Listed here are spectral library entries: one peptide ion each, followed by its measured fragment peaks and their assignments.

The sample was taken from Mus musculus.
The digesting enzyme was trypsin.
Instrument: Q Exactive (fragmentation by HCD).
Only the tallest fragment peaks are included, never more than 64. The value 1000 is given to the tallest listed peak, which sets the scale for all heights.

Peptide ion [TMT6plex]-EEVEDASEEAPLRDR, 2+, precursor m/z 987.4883
173.150	43
175.119	698 (y1)
176.160	58
183.150	39
188.159	59
194.142	44
222.380	41
230.170	587 (whole tag)
246.156	57
270.108	38
290.145	73 (y2)
316.771	38
331.218	269 (a1)
359.213	513 (b1)
376.276	60
459.417	46
460.260	318 (a2)
481.716	39
488.255	798 (b2)
512.469	42
553.309	195
559.328	49 (y4)
587.325	237 (b3)
632.471	46
639.360	62 (y5-NH3)
667.388	81
669.240	51
682.357	72
688.370	57 (a4)
709.409	160 (y6-H2O)
710.398	43 (y6-NH3)
716.367	289 (b4)
720.836	46
727.418	56 (y6)
733.390	47
796.438	54
821.337	70
828.924	63
831.393	1000 (b5)
842.913	162 (b13++)
864.434	64
864.939	262
900.429	559 (b14++)
903.428	69
908.930	58
909.432	223
948.459	140
957.469	245
961.967	58
966.471	43
969.466	303
971.457	158 (b7-H2O)
978.478	195 (prec-H2O++)
978.977	466 (prec-NH3++)
1083.545	55
1118.499	68 (b8)
1125.562	145 (y10-H2O)
1143.578	46 (y10)
1176.485	52
1247.550	202 (b9)
1318.582	66 (b10)
1345.253	51
1799.800	55
1800.828	59
Certainty: secure